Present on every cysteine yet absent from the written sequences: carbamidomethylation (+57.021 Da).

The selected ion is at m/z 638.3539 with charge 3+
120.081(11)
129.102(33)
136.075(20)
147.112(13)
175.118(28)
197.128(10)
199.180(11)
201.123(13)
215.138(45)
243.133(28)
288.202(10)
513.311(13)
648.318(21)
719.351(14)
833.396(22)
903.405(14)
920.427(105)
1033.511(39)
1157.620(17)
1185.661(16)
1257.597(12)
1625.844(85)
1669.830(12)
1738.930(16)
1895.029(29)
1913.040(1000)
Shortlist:
  LLRSEESVSRLPEEIR [fairly confident, 90%]
Calculated mass: 1912.0378 Da
Precursor mass error: +1.1 ppm
Explained intensity: 72%
Backbone bonds with an ion: 4 of 15
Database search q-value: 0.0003
Protein match: Cytoskeleton-associated protein 4 (CKAP4, Q07065)
Taxon: Homo sapiens
Neutral mass: 1912.040 Da
Ions assigned: 175.118 = y1+, 288.202 = y2+, 1185.661 = y10+, 1157.620 = b10+, 1625.844 = b14+, 1738.930 = b15+, 199.180 = a2+, 1913.040 = prec+

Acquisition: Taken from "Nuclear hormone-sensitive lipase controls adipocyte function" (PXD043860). Taxonomy: Homo sapiens. Protein digestion was performed with trypsin. The instrument in this experiment was Q Exactive. Peaks come from MaxQuant's processed lists, in which most multiply charged fragments are given as 1+.